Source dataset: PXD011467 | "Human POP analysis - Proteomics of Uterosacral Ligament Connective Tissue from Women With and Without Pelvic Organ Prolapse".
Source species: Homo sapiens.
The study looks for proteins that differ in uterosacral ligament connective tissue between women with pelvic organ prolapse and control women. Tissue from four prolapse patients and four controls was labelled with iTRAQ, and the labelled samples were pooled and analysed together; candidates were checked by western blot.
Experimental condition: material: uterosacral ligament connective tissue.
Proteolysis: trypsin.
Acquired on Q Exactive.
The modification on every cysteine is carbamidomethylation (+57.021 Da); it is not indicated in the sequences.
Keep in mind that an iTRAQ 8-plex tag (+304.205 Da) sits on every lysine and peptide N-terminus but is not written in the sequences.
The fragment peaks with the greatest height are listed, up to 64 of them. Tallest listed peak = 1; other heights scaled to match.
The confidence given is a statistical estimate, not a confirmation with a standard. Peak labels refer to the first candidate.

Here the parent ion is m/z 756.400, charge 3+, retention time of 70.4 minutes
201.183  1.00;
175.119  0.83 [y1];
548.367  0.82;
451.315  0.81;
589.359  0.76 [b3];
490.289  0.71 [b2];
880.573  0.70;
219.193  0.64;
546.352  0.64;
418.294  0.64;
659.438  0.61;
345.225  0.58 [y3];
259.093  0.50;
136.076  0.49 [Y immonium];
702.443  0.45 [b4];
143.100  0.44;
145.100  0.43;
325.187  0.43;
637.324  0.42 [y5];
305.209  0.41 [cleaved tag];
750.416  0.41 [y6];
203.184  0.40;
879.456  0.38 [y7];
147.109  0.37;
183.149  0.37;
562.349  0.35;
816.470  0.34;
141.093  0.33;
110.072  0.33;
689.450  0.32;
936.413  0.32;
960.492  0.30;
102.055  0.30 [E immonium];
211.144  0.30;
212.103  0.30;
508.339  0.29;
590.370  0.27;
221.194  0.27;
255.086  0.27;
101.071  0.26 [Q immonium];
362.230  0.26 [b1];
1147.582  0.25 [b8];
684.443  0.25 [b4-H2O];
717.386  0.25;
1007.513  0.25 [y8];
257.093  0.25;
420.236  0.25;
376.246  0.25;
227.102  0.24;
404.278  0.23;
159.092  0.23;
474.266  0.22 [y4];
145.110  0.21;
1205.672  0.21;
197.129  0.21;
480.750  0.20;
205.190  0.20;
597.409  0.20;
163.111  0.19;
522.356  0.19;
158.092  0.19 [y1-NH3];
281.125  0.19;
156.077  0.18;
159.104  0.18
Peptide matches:
1) GQVLNSDELQELYEGLR [0.99]
Modified residues: only the fixed ones
Calculated mass: 2266.1748 Da
Intensity explained: 31%
Backbone bonds with an ion: 12 of 16
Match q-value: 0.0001
Protein match: Pyridoxal kinase (PDXK, O00764)
Protein's organism: Homo sapiens
Measured neutral mass: 2266.178 Da
Residues whose order the peaks leave open: N5-E8, G15-L16